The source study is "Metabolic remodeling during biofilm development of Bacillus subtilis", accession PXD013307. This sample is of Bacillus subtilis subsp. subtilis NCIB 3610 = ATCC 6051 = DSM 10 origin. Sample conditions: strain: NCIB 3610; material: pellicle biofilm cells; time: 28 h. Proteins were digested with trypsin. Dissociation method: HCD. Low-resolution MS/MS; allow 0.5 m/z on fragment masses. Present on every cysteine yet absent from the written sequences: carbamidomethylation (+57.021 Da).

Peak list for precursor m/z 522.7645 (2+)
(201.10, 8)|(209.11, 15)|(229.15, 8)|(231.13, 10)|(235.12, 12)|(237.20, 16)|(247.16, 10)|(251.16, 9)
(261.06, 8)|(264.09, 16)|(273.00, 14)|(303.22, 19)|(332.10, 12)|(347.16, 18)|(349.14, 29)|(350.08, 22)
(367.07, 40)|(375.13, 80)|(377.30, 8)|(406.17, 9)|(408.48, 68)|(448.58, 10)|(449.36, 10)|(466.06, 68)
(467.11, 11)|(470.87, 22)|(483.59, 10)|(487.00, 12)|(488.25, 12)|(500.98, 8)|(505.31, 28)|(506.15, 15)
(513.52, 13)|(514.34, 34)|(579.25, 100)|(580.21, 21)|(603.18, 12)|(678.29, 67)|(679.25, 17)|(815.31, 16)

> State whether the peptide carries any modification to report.
None to report.

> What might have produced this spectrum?
NDHVLYGAR
How sure: 0.99
Lower-ranked matches: nothing close

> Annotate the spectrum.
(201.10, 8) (?)|(209.11, 15) (?)|(229.15, 8) (?)|(231.13, 10) (?)|(235.12, 12) (?)|(237.20, 16) (?)|(247.16, 10) (?)|(251.16, 9) (?)
(261.06, 8) (?)|(264.09, 16) (?)|(273.00, 14) (?)|(303.22, 19) (y3)|(332.10, 12) (?)|(347.16, 18) (?)|(349.14, 29) (b3-H2O)|(350.08, 22) (?)
(367.07, 40) (b3)|(375.13, 80) (?)|(377.30, 8) (?)|(406.17, 9) (?)|(408.48, 68) (y7++)|(448.58, 10) (?)|(449.36, 10) (?)|(466.06, 68) (y4 or b4)
(467.11, 11) (?)|(470.87, 22) (?)|(483.59, 10) (?)|(487.00, 12) (?)|(488.25, 12) (?)|(500.98, 8) (?)|(505.31, 28) (?)|(506.15, 15) (?)
(513.52, 13) (?)|(514.34, 34) (?)|(579.25, 100) (y5)|(580.21, 21) (y5 isotope)|(603.18, 12) (?)|(678.29, 67) (y6)|(679.25, 17) (y6 isotope)|(815.31, 16) (y7)

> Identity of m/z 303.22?
mz=303.22; ion=y3; description=the last 3 residues (GAR), charge 1+

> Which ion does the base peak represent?
m/z 579.25 corresponds to y5, i.e. the last 5 residues (LYGAR), charge 1+.